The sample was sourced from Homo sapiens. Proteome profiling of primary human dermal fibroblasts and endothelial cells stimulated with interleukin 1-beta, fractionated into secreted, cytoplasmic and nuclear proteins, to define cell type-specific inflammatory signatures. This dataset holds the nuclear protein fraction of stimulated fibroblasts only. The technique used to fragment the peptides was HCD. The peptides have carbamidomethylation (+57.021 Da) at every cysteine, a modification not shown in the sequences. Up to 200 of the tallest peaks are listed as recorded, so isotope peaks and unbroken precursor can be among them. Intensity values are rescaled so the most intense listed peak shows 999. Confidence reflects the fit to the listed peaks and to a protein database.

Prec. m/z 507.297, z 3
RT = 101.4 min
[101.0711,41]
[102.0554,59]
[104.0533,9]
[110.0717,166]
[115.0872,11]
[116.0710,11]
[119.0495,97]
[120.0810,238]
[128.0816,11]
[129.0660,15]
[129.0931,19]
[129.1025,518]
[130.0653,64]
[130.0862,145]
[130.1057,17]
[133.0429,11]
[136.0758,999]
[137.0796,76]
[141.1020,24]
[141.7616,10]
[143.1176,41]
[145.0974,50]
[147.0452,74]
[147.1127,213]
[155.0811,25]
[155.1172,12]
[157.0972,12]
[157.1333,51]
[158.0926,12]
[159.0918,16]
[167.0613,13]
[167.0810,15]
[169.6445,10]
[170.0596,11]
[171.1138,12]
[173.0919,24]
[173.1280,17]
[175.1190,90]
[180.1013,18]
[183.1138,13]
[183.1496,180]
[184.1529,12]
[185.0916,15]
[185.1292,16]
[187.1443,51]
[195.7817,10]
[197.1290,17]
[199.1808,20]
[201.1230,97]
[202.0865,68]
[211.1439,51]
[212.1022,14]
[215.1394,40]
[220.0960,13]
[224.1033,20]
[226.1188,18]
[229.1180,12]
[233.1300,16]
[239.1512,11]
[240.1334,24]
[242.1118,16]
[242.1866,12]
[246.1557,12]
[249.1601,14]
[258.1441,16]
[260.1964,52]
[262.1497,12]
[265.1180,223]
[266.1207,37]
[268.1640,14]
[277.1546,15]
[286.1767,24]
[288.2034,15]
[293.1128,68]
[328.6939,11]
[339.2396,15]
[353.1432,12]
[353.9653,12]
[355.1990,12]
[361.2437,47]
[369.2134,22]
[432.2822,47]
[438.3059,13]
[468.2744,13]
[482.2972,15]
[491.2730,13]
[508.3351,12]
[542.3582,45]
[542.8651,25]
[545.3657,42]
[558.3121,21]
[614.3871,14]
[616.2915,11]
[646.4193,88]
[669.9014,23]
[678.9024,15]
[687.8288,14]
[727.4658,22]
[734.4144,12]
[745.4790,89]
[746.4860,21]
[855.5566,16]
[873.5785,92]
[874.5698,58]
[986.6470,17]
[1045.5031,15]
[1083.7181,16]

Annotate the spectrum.
147.1127: y1
260.1964: y2
361.2437: y3
432.2822: y4
545.3657: y5
646.4193: y6
745.4790: y7
873.5785: y8
986.6470: y9
1083.7181: y10
542.3582: y10++
614.3871: y12++
678.9024: y13++
293.1128: b2
129.1025: y1-H2O
130.0862: y1-NH3
242.1866: y2-H2O
727.4658: y7-H2O
855.5566: y8-H2O
669.9014: y13-H2O++
265.1180: a2
145.0974: internal-AT-CO
155.0811: internal-AT-H2O
157.0972: internal-SP-CO
157.1333: internal-LA-CO
167.0810: internal-SP-H2O
173.0919: internal-AT
173.1280: internal-VT-CO
183.1138: internal-VT-H2O
183.1496: internal-PI-CO
185.0916: internal-SP
185.1292: internal-LA
187.1443: internal-TL-CO
197.1290: internal-TL-H2O
201.1230: internal-VT
211.1439: internal-PI
215.1394: internal-TL
224.1033: internal-GSP-H2O
242.1118: internal-GSP
268.1640: internal-TLA-H2O
286.1767: internal-TLA
339.2396: internal-PIK
355.1990: internal-GSPI
438.3059: internal-PIKV
102.0554: imm(E)
136.0758: imm(Y)
130.1057: y1-H2O iso1
137.0796: imm(Y) iso1
184.1529: internal-PI-CO iso1
266.1207: a2 iso1
542.8651: y10++ iso1
746.4860: y7 iso1

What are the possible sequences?
YEGSPIKVTLATLK
Reliability: 0.99

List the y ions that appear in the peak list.
y1, y2, y3, y4, y5, y6, y7, y8, y9, y10, y12 and y13.

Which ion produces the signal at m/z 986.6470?
That peak, m/z 986.6470, is y9: the last 9 residues (IKVTLATLK), charge 1+.

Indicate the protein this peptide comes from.
Nucleophosmin (NPM1, P06748), residues 67 to 80.

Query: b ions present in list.
b2.